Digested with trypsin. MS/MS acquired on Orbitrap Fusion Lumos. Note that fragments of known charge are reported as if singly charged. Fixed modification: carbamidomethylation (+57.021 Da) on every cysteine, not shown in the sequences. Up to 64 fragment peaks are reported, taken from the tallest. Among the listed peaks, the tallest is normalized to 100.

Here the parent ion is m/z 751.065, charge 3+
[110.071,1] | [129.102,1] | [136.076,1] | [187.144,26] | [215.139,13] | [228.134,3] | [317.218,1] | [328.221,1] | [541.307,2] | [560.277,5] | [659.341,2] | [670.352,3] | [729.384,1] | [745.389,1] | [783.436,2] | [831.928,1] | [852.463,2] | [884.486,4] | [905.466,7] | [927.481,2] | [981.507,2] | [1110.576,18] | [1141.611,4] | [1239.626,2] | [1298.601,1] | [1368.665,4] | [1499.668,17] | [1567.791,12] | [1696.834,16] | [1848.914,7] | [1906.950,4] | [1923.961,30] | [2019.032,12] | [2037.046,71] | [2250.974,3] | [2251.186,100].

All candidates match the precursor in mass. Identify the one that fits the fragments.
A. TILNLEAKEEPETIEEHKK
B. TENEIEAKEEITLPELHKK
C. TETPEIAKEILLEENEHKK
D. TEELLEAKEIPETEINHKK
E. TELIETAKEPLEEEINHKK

Final answer: A, TILNLEAKEEPETIEEHKK.

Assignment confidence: 0.99
Matched peaks:
110.071,imm(H)
129.102,y1-H2O
187.144,a2
215.139,b2
228.134,int LN
328.221,b3
541.307,y4
670.352,y5
745.389,p-NH3 3+
783.436,y6
884.486,y7
905.466,y15 2+
1110.576,y9
1141.611,b10
1239.626,y10
1368.665,y11
1567.791,y13
1696.834,y14
1906.950,y16-NH3
1923.961,y16
2019.032,y17-H2O
2037.046,y17
2251.186,p